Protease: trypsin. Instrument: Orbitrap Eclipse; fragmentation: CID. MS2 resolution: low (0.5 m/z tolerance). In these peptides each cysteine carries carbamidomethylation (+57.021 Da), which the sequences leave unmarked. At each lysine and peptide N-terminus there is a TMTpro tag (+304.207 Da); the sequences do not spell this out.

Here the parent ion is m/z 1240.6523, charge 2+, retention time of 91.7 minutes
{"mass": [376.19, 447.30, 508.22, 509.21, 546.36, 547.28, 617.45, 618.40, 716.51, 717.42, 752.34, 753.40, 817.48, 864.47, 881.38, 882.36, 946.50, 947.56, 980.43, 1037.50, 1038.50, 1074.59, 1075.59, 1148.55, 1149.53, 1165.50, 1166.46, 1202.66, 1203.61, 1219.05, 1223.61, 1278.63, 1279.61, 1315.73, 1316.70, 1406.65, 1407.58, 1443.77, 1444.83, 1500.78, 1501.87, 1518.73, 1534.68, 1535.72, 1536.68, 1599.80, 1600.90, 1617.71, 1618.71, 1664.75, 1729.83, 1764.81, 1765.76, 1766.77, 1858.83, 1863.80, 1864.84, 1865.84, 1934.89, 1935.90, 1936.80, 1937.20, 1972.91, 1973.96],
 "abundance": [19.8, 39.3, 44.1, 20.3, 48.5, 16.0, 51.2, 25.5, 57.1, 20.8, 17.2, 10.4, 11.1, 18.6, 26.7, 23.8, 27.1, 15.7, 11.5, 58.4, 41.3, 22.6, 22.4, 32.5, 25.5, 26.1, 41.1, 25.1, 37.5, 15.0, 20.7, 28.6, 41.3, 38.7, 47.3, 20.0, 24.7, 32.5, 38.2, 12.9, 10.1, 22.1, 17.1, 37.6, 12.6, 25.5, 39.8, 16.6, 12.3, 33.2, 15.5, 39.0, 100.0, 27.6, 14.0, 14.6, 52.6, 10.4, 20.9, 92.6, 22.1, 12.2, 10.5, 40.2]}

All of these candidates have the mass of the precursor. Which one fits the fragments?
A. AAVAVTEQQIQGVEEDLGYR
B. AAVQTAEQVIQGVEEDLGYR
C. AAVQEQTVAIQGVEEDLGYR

Candidate A.

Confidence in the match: confident, 99%
Peak identities: {"b1+": 376.19, "b2+": 447.30, "y4+": 508.22, "y4+ isotope": 509.21, "b3+": 546.36, "b3+ isotope": 547.28, "b4+": 617.45, "b4+ isotope": 618.40, "b5+": 716.51, "b5+ isotope": 717.42, "y6+": 752.34, "y6+ isotope": 753.40, "b6+": 817.48, "y7-NH3+": 864.47, "y7+": 881.38, "b7+": 946.50, "b7+ isotope": 947.56, "y8+": 980.43, "y9+": 1037.50, "y9+ isotope": 1038.50, "b8+": 1074.59, "y10-NH3+": 1148.55, "y10-NH3+ isotope": 1149.53, "y10+": 1165.50, "b9+": 1202.66, "y11+": 1278.63, "b10+": 1315.73, "y12+": 1406.65, "b11+": 1443.77, "b12+": 1500.78, "b12+ isotope": 1501.87, "y13+": 1534.68, "b13+": 1599.80, "y15+": 1764.81, "y16+": 1863.80, "y17+": 1934.89, "b16+": 1972.91}